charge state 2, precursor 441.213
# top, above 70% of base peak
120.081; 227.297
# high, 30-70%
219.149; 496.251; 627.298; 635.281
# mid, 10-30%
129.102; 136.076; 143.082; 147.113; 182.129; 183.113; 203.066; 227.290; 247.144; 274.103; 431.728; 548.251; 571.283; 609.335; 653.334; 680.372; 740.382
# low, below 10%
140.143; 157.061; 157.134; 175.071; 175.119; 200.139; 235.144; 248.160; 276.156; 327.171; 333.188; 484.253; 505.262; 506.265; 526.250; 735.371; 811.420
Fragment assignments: 175.119 y1 | 548.251 y4 | 635.281 y5 | 247.144 b2 | 484.253 y4-CH4SO | 571.283 y5-CH4SO | 219.149 a2 | 120.081 imm(F)
Match: FVSPEM[+15.9949]R
Chance of being right: 95%
Formula: C38H60N10O12S; Monoisotopic mass: 880.4113 Da; Intensity explained: 30%; From protein: Anthrax toxin receptor 2 (ANTXR2, P58335); Residues: 73-79; Order taken from the database: F1-V2, P4-M6
Probably mixed in: AAITSYEK [z=2] - 143.082 b2 | 147.113 y1 | 276.156 y2 | 526.250 y4 | 627.298 y5 | 740.382 y6 | 811.420 y7

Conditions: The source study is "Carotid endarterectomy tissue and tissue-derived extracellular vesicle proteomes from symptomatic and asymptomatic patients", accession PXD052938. Sample source (organism): Homo sapiens. The digestion used trypsin. Instrument: Orbitrap Exploris 480; fragmentation: HCD.